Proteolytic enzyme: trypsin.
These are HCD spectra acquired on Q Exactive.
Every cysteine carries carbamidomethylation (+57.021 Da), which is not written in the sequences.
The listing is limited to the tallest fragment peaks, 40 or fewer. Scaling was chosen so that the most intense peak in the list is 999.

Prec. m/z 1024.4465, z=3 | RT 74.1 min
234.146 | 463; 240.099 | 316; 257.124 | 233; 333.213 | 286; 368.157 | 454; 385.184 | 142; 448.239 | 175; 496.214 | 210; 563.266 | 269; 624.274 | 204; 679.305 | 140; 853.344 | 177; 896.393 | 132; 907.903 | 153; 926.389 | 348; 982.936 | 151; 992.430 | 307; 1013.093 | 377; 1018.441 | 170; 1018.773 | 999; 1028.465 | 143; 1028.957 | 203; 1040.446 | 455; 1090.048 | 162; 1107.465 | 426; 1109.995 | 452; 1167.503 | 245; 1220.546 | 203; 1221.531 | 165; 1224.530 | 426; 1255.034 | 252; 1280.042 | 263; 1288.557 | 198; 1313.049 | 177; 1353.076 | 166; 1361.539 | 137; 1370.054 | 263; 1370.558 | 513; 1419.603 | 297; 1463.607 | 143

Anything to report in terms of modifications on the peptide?
Yes. Reportable: cyclisation to pyroglutamate on the N-terminus.

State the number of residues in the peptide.
A total of 25 residues.

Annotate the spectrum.
234.146 is y2; 333.213 is y3; 448.239 is y4; 563.266 is y5; 992.430 is y8; 1107.465 is y9; 1220.546 is y10; 679.305 is y11 2+; 1028.465 is y17 2+; 1109.995 is y18 2+; 1167.503 is y19 2+; 1224.530 is y20 2+; 1288.557 is y21 2+; 240.099 is b2; 368.157 is b3; 496.214 is b4; 624.274 is b5; 853.344 is b7; 926.389 is b15 2+; 982.936 is b16 2+; 1040.446 is b17 2+; 1255.034 is b20 2+; 1370.054 is b22 2+; 1419.603 is b23 2+; 1280.042 is y21-NH3 2+; 1361.539 is b22-NH3 2+; 1018.441 is parent-H2O 3+; 1018.773 is parent-NH3 3+; 257.124 is internal-QQ; 385.184 is internal-QQQ; 1370.558 is b22 2+ isotope

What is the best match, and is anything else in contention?
[Gln->pyro-Glu]-QQQQQNDYNQNRGEHIDWQDDDVSK - 99%

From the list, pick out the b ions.
b2, b3, b4, b5, b7, b15, b16, b17, b20, b22 and b23.